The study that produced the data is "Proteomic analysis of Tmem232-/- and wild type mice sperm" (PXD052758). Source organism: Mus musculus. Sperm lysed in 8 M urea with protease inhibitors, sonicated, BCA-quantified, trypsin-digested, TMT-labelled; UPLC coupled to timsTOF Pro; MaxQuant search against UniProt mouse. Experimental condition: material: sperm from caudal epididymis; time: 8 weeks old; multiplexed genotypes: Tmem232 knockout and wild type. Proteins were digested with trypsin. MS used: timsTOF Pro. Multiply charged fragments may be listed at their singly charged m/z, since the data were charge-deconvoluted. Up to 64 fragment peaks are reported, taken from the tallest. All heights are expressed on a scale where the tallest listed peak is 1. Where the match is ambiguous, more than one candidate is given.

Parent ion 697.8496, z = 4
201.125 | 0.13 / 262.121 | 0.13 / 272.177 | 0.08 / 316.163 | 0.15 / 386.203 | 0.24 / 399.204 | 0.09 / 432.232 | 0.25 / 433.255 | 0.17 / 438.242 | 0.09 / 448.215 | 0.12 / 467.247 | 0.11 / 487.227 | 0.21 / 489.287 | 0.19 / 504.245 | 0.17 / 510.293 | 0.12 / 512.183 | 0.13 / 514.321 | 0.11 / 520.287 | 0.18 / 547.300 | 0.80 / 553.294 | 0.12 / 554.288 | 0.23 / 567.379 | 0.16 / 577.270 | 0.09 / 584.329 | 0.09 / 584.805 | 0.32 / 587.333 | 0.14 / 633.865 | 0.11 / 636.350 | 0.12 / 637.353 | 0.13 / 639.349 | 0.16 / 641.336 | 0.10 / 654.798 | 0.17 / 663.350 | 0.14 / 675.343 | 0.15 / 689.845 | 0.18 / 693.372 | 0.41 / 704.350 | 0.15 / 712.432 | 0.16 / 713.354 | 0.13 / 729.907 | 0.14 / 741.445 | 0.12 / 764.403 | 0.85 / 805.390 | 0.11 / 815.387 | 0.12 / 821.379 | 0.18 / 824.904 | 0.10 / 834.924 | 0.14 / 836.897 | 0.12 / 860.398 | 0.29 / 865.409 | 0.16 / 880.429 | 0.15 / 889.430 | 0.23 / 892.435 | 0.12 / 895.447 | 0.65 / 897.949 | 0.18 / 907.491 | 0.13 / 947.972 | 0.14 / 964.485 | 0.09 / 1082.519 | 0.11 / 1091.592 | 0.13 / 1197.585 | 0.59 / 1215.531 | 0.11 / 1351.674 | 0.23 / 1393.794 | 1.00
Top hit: NLHTVPGENPHLDPWSVMAGFGVWK (90%)
Mods: none; Molecular formula: C129H186N34O34S; Calculated monoisotopic mass: 2787.3591 Da; Error: +3.6 ppm; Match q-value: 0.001; From protein: A disintegrin and metallopeptidase domain 4 (Adam4, Q8CGQ2); Species: Mus musculus; Order not shown by the fragments: N1-S16, G22-K25
Fragment annotation:
- y2-NH3, 316.163
- y4, 489.287
- b5-H2O, 547.300
- y5, 636.350
- y6, 693.372
- b13-NH3++, 704.350
- y7, 764.403
- b16-NH3++, 889.430
- y8, 895.447
- b16++, 897.949